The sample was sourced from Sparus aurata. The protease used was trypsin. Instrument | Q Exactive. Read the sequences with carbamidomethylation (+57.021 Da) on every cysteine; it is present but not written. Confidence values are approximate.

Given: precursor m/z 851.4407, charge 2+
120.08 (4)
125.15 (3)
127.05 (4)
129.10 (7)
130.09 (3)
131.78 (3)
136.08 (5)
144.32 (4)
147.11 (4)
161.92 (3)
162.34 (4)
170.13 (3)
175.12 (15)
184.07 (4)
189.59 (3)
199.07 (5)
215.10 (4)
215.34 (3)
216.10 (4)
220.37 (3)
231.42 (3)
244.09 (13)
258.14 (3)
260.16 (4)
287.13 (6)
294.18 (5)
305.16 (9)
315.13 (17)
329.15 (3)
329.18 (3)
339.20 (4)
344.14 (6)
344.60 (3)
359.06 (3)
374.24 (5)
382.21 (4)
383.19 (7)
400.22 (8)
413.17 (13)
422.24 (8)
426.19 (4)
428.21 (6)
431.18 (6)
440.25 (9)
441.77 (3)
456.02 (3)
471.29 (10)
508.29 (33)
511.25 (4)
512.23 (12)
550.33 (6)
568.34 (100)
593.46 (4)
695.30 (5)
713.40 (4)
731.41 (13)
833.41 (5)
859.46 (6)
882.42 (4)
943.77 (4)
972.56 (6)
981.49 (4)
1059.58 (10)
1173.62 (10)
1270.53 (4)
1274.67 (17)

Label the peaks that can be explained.
568.34 (y5) | 315.13 (b4) | 1274.67 (y11) | 731.41 (y6) | 244.09 (b3) | 512.23 (b6-17) | 471.29 (y4) | 1173.62 (y10) | 1059.58 (y9) | 400.22 (a5) | 422.24 (internal PPVQ) | 129.10 (y1-18) | 859.46 (y7) | 428.21 (b5) | 972.56 (y8) | 287.13 (a4) | 136.08 (Y immonium) | 294.18 (internal PPV) | 374.24 (y3) | 216.10 (a3) | 511.25 (b6-18) | 147.11 (y1) | 258.14 (y2-17) | 329.18 (internal LTN) | 130.09 (y1-17)

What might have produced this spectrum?
1. N[Deamidated]GAALTNSIQYPPVQK (confidence 0.98)